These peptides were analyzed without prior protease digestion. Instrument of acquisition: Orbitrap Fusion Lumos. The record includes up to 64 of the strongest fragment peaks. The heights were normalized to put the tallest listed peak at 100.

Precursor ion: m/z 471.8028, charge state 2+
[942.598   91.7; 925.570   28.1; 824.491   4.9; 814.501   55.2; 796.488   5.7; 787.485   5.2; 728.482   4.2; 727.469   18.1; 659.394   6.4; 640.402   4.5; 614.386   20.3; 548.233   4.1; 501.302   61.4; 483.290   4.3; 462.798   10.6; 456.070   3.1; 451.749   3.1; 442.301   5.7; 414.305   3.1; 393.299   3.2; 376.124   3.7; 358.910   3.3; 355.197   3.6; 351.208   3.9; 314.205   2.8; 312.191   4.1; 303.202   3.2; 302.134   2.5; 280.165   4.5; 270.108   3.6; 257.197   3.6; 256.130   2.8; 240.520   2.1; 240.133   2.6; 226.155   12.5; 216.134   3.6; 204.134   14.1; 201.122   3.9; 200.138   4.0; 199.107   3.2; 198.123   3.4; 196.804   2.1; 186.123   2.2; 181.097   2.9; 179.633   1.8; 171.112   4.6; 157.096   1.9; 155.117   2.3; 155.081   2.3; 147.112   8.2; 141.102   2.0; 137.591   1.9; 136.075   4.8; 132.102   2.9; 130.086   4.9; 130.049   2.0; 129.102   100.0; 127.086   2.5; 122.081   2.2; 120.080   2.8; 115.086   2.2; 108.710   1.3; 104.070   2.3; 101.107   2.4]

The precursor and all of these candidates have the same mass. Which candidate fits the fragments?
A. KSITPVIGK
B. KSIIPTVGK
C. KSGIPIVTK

B. Matched b and y ion counts: 7 for A, 11 for B and 6 for C.

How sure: 99%
Peak identities: a1 (101.107), y1-H2O (129.102), y1-NH3 (130.086), y1 (147.112), y2-H2O (186.123), b2-H2O (198.123), b2-NH3 (199.107), y2 (204.134), b2 (216.134), y3 (303.202), b3-NH3 (312.191), SII internal (314.205), PTVG internal (355.197), a4 (414.305), b4 (442.301), parent-H2O 2+ (462.798), y5-H2O (483.290), y5 (501.302), y6 (614.386), b6 (640.402), y7 (727.469), b8 (796.488), y8 (814.501), parent (942.598)